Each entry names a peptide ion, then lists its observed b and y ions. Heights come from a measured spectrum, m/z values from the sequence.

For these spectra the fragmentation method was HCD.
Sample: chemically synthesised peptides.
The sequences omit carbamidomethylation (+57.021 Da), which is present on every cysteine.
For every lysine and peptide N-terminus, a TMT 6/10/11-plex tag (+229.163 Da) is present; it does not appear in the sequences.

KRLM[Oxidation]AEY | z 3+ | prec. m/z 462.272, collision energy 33
#1 182.081 100 y1
#2 294.218 4 b1²⁺
#3 311.124 3 y2
#4 372.268 16 b2²⁺
#5 428.810 6 b3²⁺
#6 502.328 11 b4²⁺
#7 537.847 3 b5²⁺
#8 602.368 23 b6²⁺

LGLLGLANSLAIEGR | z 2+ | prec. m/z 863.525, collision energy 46
#1 175.119 41 y1
#2 232.140 70 y2
#3 343.254 53 b1
#4 361.183 11 y3
#5 400.276 100 b2
#6 474.267 9 y4
#7 513.360 66 b3
#8 545.304 13 y5
#9 626.444 33 b4
#10 658.388 10 y6
#11 683.465 87 b5
#12 745.420 9 y7
#13 796.549 39 b6
#14 859.463 6 y8
#15 867.586 23 b7
#16 930.500 7 y9
#17 981.629 11 b8
#18 1043.584 3 y10
#19 1068.661 9 b9
#20 1100.606 11 y11
#21 1181.745 1 b10
#22 1213.690 6 y12
#23 1252.783 1 b11
#24 1326.774 2 y13
#25 1383.795 8 y14

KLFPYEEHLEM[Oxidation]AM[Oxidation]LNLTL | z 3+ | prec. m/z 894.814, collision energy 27
#1 132.102 12 y1
#2 233.150 100 y2
#3 346.234 12 y3
#4 350.760 12 b2²⁺
#5 424.294 75 b3²⁺
#6 460.277 6 y4
#7 554.352 6 b5²⁺
#8 618.873 19 b6²⁺
#9 683.395 38 b7²⁺
#10 720.396 38 y6
#11 751.924 75 b8²⁺
#12 808.466 81 b9²⁺
#13 847.581 19 b3
#14 872.987 62 b10²⁺
#15 946.505 56 b11²⁺
#16 982.024 56 b12²⁺
#17 1055.541 87 b13²⁺
#18 1112.083 50 b14²⁺
#19 1169.105 94 b15²⁺
#20 1225.647 44 b16²⁺

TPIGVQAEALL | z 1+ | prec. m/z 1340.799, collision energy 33
#1 245.186 2 y2
#2 331.218 100 b1
#3 428.271 2 b2
#4 541.355 52 b3
#5 598.376 63 b4
#6 644.361 3 y6
#7 697.445 73 b5
#8 825.503 68 b6
#9 896.540 39 b7
#10 1010.588 21 y10
#11 1025.583 70 b8
#12 1096.620 62 b9
#13 1209.704 37 b10